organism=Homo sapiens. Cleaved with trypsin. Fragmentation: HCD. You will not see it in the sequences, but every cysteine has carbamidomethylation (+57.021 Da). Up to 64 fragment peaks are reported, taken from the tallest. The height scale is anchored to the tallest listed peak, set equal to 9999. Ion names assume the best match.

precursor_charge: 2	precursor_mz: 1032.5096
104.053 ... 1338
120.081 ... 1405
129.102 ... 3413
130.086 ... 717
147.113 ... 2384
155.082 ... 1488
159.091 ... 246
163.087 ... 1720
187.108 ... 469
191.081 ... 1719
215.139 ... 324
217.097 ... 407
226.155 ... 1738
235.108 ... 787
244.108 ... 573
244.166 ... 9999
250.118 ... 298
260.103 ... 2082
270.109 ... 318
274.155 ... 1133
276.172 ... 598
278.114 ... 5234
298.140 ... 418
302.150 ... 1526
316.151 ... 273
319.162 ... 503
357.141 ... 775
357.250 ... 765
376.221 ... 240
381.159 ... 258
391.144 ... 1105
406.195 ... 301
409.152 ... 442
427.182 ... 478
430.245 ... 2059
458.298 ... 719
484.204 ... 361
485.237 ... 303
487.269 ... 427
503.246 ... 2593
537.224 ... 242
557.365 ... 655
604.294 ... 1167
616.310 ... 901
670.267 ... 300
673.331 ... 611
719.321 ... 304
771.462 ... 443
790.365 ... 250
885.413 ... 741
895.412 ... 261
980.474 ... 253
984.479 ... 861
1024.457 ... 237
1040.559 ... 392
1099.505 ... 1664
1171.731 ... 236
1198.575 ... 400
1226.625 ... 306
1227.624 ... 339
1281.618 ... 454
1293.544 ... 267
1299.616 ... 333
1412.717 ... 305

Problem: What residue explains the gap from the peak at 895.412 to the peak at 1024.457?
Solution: The match is glutamate (E): gap 129.045, residue mass 129.043.

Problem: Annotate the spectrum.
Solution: y1 +K (147.113), y2 +P (244.166), y3 +L (357.250), y4 +T (458.298), y5 +V (557.365), y7 +VD (771.462), y10 +GPD (1040.559), y12 +GE (1226.625), b1 +(+43.01)-F (191.081), b2 +S (278.114), b3 +M (409.152), b8 (895.412), b9 +E (1024.457), y1-H2O (129.102), y1-NH3 (130.086), y2-H2O (226.155), b2-H2O (260.103), b3-H2O (391.144), a1 (163.087), a2 (250.118), a3 (381.159), internal PG (155.082), internal TL (215.139), internal GPD (270.109), internal FK (276.172), internal DVT-H2O (298.140), internal PGF (302.150), internal DVT (316.151), internal PDVD (427.182), internal PGFK (430.245), internal PGFKG (487.269), internal PGFKGE (616.310), imm(M) (104.053), imm(F) (120.081), y12 M+1 (1227.624)

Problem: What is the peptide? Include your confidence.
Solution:
1. (+43.01)-FSMPGFKGEGPDVDVTLPK [0.99]